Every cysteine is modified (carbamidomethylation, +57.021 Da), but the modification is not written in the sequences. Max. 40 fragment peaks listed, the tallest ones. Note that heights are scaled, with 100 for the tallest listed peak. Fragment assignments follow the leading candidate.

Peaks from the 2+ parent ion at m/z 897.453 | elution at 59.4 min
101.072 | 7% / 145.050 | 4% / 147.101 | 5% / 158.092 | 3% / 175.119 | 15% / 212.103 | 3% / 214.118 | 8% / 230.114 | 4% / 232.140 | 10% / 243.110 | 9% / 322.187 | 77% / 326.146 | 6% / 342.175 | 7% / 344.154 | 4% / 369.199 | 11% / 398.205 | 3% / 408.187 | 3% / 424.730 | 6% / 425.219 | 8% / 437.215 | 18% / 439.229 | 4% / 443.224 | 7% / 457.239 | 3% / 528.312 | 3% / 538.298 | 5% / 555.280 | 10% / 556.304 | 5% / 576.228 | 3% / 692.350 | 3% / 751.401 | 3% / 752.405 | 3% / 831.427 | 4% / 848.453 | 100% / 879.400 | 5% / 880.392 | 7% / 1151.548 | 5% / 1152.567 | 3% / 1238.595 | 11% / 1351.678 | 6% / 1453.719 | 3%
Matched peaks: 101.07 imm Q, 158.09 y1-NH3, 175.12 y1, 212.10 internal-QT-H2O, 214.12 b2, 230.11 internal-QT, 232.14 y2, 243.11 internal-NQ, 326.15 internal-NQT-H2O, 342.18 b3, 344.15 internal-NQT, 369.20 y3, 425.22 b4-H2O, 443.22 b4, 457.24 internal-NQTL, 528.31 a5, 538.30 b5-H2O, 555.28 y4, 556.30 b5, 751.40 y6, 831.43 b8, 848.45 y7, 1151.55 y10, 1238.60 y11, 1351.68 y12
Proposed sequence: VNQTLSSTDPPVWHGR [99%]
Modified residues: none
Formula: C78H120N24O25
Monoisotopic mass: 1792.8856 Da
Explained intensity: 63%
Cleavages seen: 12 of 15
Species: Chlamydomonas reinhardtii
Measured neutral mass: 1792.891 Da
Order taken from the database: V1-N2, S7-T8, P11-V12

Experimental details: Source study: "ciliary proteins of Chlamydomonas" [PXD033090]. Organism(s): Chlamydomonas reinhardtii. Sample conditions: strain: 21gr (CC-1690, mt+); genotype: wild type; material: cilia. The digest was prepared with trypsin. These are HCD spectra acquired on Q Exactive HF.